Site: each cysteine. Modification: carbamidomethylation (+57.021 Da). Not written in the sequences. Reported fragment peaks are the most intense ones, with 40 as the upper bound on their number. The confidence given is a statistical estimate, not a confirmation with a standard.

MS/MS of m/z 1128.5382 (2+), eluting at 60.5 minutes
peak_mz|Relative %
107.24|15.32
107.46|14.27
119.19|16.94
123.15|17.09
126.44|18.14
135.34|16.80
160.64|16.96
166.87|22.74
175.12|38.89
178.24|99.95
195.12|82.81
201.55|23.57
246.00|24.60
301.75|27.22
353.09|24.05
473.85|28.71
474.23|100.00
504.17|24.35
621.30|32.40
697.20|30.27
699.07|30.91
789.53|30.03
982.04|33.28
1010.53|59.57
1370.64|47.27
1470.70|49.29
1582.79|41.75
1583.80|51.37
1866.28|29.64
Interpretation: EDAMGGILVMNDYILFPSDR (probable, 90%)
PTMs: none
Formula: C99H154N24O32S2
Explained intensity: 38%
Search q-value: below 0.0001
Order not shown by the fragments: E1-G5, G6-I7, L8-V9, M10-D12, Y13-L15, P17-D19
Labelled peaks:
- y1, 175.12
- y4, 474.23
- b5, 504.17
- y5, 621.30
- y8, 1010.53
- y11, 1370.64
- y13, 1582.79
- y13 13C, 1583.80

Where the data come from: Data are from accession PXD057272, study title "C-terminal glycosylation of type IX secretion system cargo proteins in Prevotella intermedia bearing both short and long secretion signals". The sample material stems from Prevotella intermedia ATCC 25611 = DSM 20706. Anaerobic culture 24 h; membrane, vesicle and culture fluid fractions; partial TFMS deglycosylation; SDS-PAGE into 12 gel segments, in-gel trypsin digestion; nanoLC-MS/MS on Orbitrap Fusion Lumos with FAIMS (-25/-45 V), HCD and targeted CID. Experimental condition: strain: ATCC 25611; medium: brain-heart infusion and tryptic soy broth with hemin, vitamin K and cysteine; time: 24 h growth. The protein sample was treated with trypsin for digestion. MS used: Orbitrap Fusion Lumos.